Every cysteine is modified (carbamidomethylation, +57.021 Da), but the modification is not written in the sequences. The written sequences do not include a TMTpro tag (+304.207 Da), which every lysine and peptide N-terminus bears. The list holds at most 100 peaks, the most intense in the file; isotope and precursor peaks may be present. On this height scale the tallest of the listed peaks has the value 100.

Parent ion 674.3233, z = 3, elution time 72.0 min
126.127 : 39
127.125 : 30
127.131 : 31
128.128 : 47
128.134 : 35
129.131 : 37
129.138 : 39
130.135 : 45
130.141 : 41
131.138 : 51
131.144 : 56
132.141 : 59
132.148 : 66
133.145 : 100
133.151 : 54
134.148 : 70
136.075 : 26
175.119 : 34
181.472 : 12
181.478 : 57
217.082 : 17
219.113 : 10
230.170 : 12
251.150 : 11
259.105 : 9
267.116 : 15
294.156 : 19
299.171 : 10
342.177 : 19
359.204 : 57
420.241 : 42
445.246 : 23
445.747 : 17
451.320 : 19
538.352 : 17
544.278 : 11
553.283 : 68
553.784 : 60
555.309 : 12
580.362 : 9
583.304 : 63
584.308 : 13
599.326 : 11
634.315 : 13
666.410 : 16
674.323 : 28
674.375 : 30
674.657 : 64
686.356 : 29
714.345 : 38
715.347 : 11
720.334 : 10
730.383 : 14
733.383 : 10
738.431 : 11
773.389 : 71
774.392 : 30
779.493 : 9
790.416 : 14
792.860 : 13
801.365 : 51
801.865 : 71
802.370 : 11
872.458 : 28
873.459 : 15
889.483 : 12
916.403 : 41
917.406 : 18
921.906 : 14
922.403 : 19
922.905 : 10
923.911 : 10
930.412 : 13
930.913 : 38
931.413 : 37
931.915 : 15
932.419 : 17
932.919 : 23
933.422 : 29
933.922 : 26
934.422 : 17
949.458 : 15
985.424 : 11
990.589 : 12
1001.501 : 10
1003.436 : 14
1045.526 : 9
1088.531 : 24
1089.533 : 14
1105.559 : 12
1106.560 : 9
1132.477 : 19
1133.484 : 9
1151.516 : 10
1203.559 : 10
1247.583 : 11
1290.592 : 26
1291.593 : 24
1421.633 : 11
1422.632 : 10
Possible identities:
1) DYMSDSEVSSTRPSR [99%]
Mods: only the fixed ones; Error: -0.6 ppm; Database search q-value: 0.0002; Protein: Protein piccolo (Pclo, Q9QYX7); Species: Mus musculus
What each peak is:
mz,ion
126.127,reporter ion
127.125,reporter ion
127.131,reporter ion
128.128,reporter ion
128.134,reporter ion
129.131,reporter ion
129.138,reporter ion
130.135,reporter ion
130.141,reporter ion
131.138,reporter ion
131.144,reporter ion
132.141,reporter ion
132.148,reporter ion
133.145,reporter ion
133.151,reporter ion
134.148,reporter ion
136.075,imm(Y)
175.119,y1
217.082,internal SE
342.177,y3-NH3
359.204,y3
420.241,b1
445.246,y8²⁺
445.747,y8²⁺+i
544.278,y10-H2O²⁺
553.283,y10²⁺
553.784,y10²⁺+i
555.309,a2
583.304,b2
584.308,b2+i
599.326,y5-NH3
674.323,precursor³⁺
674.657,precursor³⁺+i
686.356,a3
714.345,b3
715.347,b3+i
773.389,y7-NH3
774.392,y7-NH3+i
790.416,y7
872.458,y8-NH3
873.459,y8-NH3+i
889.483,y8
916.403,b5
917.406,b5+i
985.424,b6-H2O
1001.501,y9-NH3
1003.436,b6
1088.531,y10-NH3
1089.533,y10-NH3+i
1105.559,y10
1106.560,y10+i
1132.477,b7
1133.484,b7+i
1203.559,y11-NH3
1290.592,y12-NH3
1291.593,y12-NH3+i
1421.633,y13-NH3
1422.632,y13-NH3+i

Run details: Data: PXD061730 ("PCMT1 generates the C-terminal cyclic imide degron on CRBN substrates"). The study covers Homo sapiens and Mus musculus. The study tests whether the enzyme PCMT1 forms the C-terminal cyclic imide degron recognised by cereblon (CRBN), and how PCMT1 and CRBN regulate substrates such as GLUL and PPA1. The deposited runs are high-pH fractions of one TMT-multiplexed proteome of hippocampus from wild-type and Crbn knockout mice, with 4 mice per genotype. Conditions of this sample: run type: fraction series; material: hippocampus; tmt channels: wild type and Crbn knockout mice (4 each); fraction: 10. The peptides come from proteins digested with trypsin. Mass spectrometer Orbitrap Eclipse, fragmentation HCD.